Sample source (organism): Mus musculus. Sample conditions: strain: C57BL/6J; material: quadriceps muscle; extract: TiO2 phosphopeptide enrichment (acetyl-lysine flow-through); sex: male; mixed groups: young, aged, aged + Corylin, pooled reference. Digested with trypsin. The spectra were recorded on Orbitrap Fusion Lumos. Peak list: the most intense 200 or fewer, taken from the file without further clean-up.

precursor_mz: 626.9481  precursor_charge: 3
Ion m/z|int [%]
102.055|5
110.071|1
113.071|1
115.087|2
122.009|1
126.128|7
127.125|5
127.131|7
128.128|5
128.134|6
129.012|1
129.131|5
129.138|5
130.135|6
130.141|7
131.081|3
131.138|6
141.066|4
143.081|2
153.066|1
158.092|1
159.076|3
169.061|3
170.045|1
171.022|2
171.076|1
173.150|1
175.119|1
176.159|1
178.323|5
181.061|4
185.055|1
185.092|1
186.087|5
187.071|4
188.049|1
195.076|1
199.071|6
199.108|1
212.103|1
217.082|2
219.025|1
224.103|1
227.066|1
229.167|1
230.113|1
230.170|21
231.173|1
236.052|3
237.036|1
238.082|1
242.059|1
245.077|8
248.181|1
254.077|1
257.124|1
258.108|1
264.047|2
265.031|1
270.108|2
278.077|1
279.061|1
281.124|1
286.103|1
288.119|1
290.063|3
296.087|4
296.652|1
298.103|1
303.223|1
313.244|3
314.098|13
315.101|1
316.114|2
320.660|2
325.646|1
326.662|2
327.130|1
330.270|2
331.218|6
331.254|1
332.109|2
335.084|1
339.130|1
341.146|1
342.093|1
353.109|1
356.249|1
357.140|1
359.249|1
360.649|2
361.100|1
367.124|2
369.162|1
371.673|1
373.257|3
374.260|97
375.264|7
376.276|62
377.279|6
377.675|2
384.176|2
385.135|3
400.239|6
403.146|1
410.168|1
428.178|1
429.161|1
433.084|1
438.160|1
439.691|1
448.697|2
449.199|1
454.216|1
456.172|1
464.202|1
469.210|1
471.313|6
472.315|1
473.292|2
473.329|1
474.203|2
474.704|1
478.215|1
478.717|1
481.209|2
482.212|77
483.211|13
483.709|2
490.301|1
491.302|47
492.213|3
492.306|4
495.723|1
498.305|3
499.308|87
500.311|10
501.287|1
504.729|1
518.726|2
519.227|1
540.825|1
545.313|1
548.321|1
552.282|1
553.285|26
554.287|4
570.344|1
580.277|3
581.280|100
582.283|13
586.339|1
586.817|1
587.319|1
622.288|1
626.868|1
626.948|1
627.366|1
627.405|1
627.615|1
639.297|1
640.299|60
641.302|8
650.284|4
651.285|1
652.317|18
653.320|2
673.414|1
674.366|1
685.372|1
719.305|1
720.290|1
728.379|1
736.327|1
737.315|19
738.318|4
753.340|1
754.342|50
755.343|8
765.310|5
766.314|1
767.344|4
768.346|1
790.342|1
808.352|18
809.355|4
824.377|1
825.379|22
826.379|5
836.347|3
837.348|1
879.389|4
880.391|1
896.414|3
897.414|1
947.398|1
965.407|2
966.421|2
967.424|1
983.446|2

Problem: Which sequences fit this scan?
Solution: [+229.1629]-TC[+47.9847]VADESAANC[+45.9877]DK[+229.1629] [high]

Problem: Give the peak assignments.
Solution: 102.055 -> E immonium, 115.087 -> internal-AA-28, 126.128 -> reporter ion, 127.125 -> reporter ion, 127.131 -> reporter ion, 128.128 -> reporter ion, 128.134 -> reporter ion, 129.131 -> reporter ion, 129.138 -> reporter ion, 130.135 -> reporter ion, 130.141 -> reporter ion, 131.081 -> internal-SA-28, 131.138 -> reporter ion, 141.066 -> internal-SA-18, 143.081 -> internal-AA, 158.092 -> internal-AN-28, 159.076 -> internal-SA, 186.087 -> internal-AN, 187.071 -> internal-AD, 199.071 -> internal-ES-18, 212.103 -> internal-SAA-18, 217.082 -> internal-ES, 227.066 -> internal-DE-18, 230.113 -> internal-SAA, 230.170 -> intact tag, 231.173 -> intact tag iso1, 236.052 -> internal-NC[+45.9877]-28, 237.036 -> internal-C[+45.9877]D-28, 245.077 -> internal-DE, 257.124 -> internal-AAN, 264.047 -> internal-NC[+45.9877], 265.031 -> internal-C[+45.9877]D, 270.108 -> internal-ESA-18, 288.119 -> internal-ESA, 298.103 -> internal-ADE-18, 303.223 -> a_1, 314.098 -> internal-DES-18, 315.101 -> internal-DES-18 iso1, 316.114 -> internal-ADE, 331.218 -> b_1, 332.109 -> internal-DES, 335.084 -> internal-ANC[+45.9877], 359.249 -> y_1-17, 369.162 -> y_4-17(2+), 376.276 -> y_1, 377.279 -> y_1 iso1, 377.675 -> y_4(2+), 403.146 -> internal-ADES, 454.216 -> a_2, 464.202 -> b_2-18, 473.292 -> y_2-18, 482.212 -> b_2, 483.211 -> b_2 iso1, 491.302 -> y_2, 492.306 -> y_2 iso1, 553.285 -> a_3, 554.287 -> a_3 iso1, 581.280 -> b_3, 582.283 -> b_3 iso1, 622.288 -> y_3-18, 626.948 -> p(3+), 640.299 -> y_3, 641.302 -> y_3 iso1, 652.317 -> b_4, 653.320 -> b_4 iso1, 736.327 -> y_4-18, 737.315 -> y_4-17, 738.318 -> y_4-17 iso1, 754.342 -> y_4, 755.343 -> y_4 iso1, 767.344 -> b_5, 768.346 -> b_5 iso1, 808.352 -> y_5-17, 809.355 -> y_5-17 iso1, 825.379 -> y_5, 826.379 -> y_5 iso1, 879.389 -> y_6-17, 880.391 -> y_6-17 iso1, 896.414 -> y_6, 897.414 -> y_6 iso1, 965.407 -> b_7-18, 966.421 -> y_7-17, 967.424 -> y_7-17 iso1, 983.446 -> y_7

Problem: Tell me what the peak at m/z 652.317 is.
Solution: m/z 652.317 is identified as b_4, representing the first 4 residues (TCVA), charge 1+.

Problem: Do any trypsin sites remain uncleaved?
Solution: The peptide contains none.